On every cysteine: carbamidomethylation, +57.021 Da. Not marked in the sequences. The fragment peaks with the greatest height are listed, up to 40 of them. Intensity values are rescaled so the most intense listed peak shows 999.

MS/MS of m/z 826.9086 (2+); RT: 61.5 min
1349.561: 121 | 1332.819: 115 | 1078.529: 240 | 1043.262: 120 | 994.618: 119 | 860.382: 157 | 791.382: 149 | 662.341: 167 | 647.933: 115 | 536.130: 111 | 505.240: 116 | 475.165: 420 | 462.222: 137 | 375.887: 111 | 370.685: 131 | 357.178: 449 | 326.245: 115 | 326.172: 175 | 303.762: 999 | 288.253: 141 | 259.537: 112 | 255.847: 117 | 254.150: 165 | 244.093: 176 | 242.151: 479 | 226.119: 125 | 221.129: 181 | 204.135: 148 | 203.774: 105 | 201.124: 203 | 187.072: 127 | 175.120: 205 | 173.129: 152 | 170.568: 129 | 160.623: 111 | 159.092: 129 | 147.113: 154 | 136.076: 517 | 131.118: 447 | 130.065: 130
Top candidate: LQDFASTVESLEEGK
Match confidence: 99%
Runners-up: nothing close
Modified residues: none | Precursor mass error: +5.2 ppm | Explained intensity: 24% | Protein match: Myosin-11 (MYH11, A0A5F5PQB1) | Position in protein: 1387-1401 | Taxon: Equus caballus | Neutral mass: 1651.803 Da
Identified fragments: y1 at 147.11, y2 at 204.14, y4 at 462.22, y6 at 662.34, y7 at 791.38, y10 at 1078.53, b2 at 242.15, b3 at 357.18

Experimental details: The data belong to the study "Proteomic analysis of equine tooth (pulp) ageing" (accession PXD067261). Derived from Equus caballus. The sample: material: dental pulp of cheek tooth; extract: guanidine hydrochloride extract. Proteolysis was carried out with trypsin. Spectra were acquired on Q Exactive HF.